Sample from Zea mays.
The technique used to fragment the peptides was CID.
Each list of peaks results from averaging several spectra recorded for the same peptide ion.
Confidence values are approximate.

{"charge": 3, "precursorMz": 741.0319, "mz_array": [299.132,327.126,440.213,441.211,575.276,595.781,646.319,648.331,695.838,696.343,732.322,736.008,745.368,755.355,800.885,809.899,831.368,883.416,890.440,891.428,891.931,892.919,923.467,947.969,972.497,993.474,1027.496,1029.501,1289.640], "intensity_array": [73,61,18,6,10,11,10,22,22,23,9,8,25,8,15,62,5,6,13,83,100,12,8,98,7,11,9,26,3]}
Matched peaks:
a2: 299.132
b2: 327.126
b3: 440.213
b3 13C: 441.211
y10 2+: 595.781
y12 2+: 695.838
y12 2+ 13C: 696.343
b5: 732.322
y13 2+: 745.368
y14-H2O 2+: 800.885
y14 2+: 809.899
b6: 831.368
y8: 890.440
y15 2+: 891.428
y15 2+ 13C: 891.931
y16 2+: 947.969
y9: 1027.496
y17 2+: 1029.501
y11: 1289.640
Top candidate: YYLYEVTVYHQTTGNIEK
Match confidence: confident
Intensity explained: 86%